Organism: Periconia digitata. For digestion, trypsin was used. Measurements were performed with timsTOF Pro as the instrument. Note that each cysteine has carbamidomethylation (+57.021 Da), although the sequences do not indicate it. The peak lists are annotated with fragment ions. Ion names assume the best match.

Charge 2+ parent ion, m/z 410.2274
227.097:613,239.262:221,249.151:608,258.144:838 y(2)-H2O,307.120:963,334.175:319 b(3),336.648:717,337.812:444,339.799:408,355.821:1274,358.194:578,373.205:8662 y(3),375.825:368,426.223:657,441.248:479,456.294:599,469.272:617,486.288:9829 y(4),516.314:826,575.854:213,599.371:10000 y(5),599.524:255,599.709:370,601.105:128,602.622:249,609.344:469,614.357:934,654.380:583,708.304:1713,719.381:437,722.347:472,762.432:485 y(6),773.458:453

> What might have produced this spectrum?
* GYLLPEK, very strong, 99%